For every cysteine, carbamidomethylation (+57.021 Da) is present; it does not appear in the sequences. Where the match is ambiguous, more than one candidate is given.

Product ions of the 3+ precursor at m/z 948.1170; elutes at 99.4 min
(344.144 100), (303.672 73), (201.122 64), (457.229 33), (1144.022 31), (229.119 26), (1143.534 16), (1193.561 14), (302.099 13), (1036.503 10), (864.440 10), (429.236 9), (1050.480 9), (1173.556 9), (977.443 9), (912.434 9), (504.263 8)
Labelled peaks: 504.26 (y4) | 864.44 (y7) | 1036.50 (y9) | 1173.56 (y10) | 977.44 (y17 2+) | 1144.02 (y20 2+) | 1193.56 (y21 2+) | 229.12 (b2) | 344.14 (b3) | 457.23 (b4) | 201.12 (a2) | 429.24 (a4)
Rank 1: DIDLVSVFEGVGHWN[+0.9840]HGDMTKEEVK
Confidence in the match: 0.50
Close rivals: DIDLVSVFEGVGHWNHGDMTKEEVK isolated at M+1 0.10

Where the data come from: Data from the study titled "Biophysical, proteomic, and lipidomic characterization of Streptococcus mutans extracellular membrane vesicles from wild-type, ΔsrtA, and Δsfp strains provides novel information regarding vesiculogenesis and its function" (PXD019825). Species of origin: Streptococcus mutans serotype C. The proteins had been digested by trypsin. These spectra were measured on Q Exactive HF.